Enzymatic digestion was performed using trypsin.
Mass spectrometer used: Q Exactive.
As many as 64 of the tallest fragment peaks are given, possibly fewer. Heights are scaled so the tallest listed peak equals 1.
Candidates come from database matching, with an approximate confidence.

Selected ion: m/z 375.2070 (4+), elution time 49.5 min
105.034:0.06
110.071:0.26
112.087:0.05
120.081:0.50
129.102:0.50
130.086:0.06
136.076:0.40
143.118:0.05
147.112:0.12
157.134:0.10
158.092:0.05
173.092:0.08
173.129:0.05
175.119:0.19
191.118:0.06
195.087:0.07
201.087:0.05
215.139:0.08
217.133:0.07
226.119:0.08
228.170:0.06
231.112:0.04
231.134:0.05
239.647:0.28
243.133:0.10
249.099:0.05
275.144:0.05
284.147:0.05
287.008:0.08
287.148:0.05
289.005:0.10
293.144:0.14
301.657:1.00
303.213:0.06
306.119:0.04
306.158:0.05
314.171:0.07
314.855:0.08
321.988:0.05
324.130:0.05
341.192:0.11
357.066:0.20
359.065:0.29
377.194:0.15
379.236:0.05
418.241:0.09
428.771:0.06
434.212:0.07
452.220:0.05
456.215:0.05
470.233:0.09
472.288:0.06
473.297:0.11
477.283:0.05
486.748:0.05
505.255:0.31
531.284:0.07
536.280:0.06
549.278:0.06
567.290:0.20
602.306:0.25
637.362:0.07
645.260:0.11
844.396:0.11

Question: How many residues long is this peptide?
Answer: 13 residues in total.

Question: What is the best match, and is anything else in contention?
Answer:
#1 IEAIVKNYPEGHK - firm, 99%

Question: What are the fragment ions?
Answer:
129.102 → y1-H2O
136.076 → imm Y
110.071 → imm H
567.290 → y5
147.112 → y1
844.396 → y7
341.192 → y3
243.133 → b2
470.233 → y4
215.139 → a2
314.171 → b3
536.280 → y9++
130.086 → y1-NH3
549.278 → y5-H2O
486.748 → y8++
284.147 → y5++
452.220 → y4-H2O
324.130 → internal EGH
275.144 → y5-H2O++
306.119 → internal EGH-H2O

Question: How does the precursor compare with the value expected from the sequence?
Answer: That is an error of +0.1 ppm, since the calculated m/z is 375.2070.

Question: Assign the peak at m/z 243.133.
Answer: The m/z 243.133 peak is b2, meaning the first 2 residues (IE), charge 1+.

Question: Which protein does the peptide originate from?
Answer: NADH dehydrogenase [ubiquinone] flavoprotein 2, mitochondrial (NDUFV2, P19404, Homo sapiens), residues 63 to 75.